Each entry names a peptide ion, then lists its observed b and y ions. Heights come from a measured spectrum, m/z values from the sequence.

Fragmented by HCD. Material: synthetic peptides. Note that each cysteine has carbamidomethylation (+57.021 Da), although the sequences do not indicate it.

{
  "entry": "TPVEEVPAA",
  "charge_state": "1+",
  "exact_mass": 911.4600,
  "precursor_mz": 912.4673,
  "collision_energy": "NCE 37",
  "peaks": [[161.092, 30, "y2"], [199.108, 440, "b2"], [258.145, 450, "y3"], [298.176, 539, "b3"], [357.213, 50, "y4"], [427.219, 999, "b4"], [556.261, 989, "b5"], [655.330, 70, "b6"]]
}

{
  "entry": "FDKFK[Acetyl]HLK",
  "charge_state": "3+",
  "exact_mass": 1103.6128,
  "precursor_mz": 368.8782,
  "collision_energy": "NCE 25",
  "peaks": [[147.113, 110, "y1"], [260.197, 60, "y2"], [263.103, 40, "b2"], [357.719, 40, "y5^2"], [391.198, 20, "b3"], [397.256, 60, "y3"], [421.766, 320, "y6^2"], [423.219, 40, "b6^2"], [479.279, 999, "y7^2"], [567.361, 60, "y4"], [708.372, 20, "b5"], [714.430, 190, "y5"]]
}

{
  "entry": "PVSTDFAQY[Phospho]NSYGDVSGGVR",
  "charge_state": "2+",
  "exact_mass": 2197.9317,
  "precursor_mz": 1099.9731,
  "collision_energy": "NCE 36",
  "peaks": [[175.119, 410, "y1"], [197.128, 599, "b2"], [284.160, 430, "b3"], [388.230, 170, "y4"], [475.262, 480, "y5"], [500.235, 769, "b5"], [574.331, 999, "y6"], [647.304, 130, "b6"], [689.358, 160, "y7"], [746.379, 579, "y8"], [996.474, 430, "y10"], [1110.517, 390, "y11"], [1353.547, 709, "y12"], [1552.643, 170, "y14"]]
}

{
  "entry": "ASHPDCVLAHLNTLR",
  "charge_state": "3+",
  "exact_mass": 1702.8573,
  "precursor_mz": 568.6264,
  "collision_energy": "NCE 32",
  "peaks": [[159.076, 21, "b2"], [175.119, 166, "y1"], [288.203, 31, "y2"], [296.135, 437, "b3"], [334.626, 21, "b6^2"], [377.222, 312, "y6^2"], [384.161, 21, "b7^2"], [389.251, 52, "y3"], [412.741, 83, "y7^2"], [440.703, 10, "b8^2"], [469.283, 42, "y8^2"], [503.294, 354, "y4"], [508.215, 31, "b5"], [518.817, 21, "y9^2"], [544.751, 73, "b10^2"], [598.832, 177, "y10^2"], [601.293, 21, "b11^2"], [616.378, 468, "y5"], [656.346, 135, "y11^2"], [658.314, 21, "b12^2"], [668.246, 73, "b6"], [704.872, 999, "y12^2"], [708.838, 10, "b13^2"], [753.437, 354, "y6"], [765.380, 31, "b14^2"], [767.314, 114, "b7"], [773.401, 21, "y13^2"], [824.474, 343, "y7"], [880.398, 52, "b8"], [937.558, 208, "y8"], [951.435, 104, "b9"], [1036.626, 42, "y9"], [1196.657, 31, "y10"], [1311.684, 21, "y11"]]
}

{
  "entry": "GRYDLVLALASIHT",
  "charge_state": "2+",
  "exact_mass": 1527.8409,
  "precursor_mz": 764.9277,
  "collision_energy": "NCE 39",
  "peaks": [[120.066, 11, "y1"], [214.130, 87, "b2"], [257.124, 999, "y2"], [370.208, 43, "y3"], [377.193, 33, "b3"], [409.232, 152, "b7^2"], [444.751, 217, "b8^2"], [457.241, 43, "y4"], [492.220, 489, "b4"], [501.293, 54, "b9^2"], [528.278, 33, "y5"], [605.304, 130, "b5"], [641.362, 22, "y6"], [704.373, 293, "b6"], [817.457, 304, "b7"], [825.483, 11, "y8"], [888.494, 727, "b8"], [1001.578, 206, "b9"], [1072.615, 185, "b10"], [1159.647, 543, "b11"], [1272.731, 109, "b12"]]
}

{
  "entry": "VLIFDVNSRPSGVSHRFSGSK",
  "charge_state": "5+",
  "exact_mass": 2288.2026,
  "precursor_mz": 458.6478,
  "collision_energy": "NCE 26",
  "peaks": [[147.113, 40, "y1"], [213.160, 250, "b2"], [234.145, 10, "y2"], [326.244, 40, "b3"], [409.717, 20, "y7^2"], [453.233, 70, "y8^2"], [496.927, 120, "y14^3"], [534.941, 529, "y15^3"], [567.964, 390, "y16^3"], [588.339, 50, "b5"], [606.306, 909, "y17^3"], [623.320, 40, "y12^2"], [655.329, 999, "y18^3"], [693.024, 40, "y19^3"], [744.887, 10, "y14^2"], [801.908, 50, "y15^2"], [851.443, 30, "y16^2"], [908.956, 30, "y17^2"]]
}

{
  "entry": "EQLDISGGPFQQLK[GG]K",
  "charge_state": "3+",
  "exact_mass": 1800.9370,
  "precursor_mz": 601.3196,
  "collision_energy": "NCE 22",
  "peaks": [[147.113, 70, "y1"], [258.108, 110, "b2"], [371.193, 20, "b3"], [379.730, 10, "y5^2"], [389.251, 50, "y2"], [486.219, 20, "b4"], [501.790, 110, "y7^2"], [502.335, 40, "y3"], [530.301, 90, "y8^2"], [558.812, 250, "y9^2"], [599.304, 30, "b5"], [602.328, 999, "y10^2"], [630.393, 80, "y4"], [658.870, 350, "y11^2"], [716.383, 689, "y12^2"], [758.452, 60, "y5"], [772.925, 699, "y13^2"], [800.378, 40, "b8"], [828.423, 10, "b14^2"], [905.520, 20, "y6"], [1002.573, 30, "y7"], [1059.595, 10, "y8"], [1116.616, 20, "y9"], [1203.648, 20, "y10"]]
}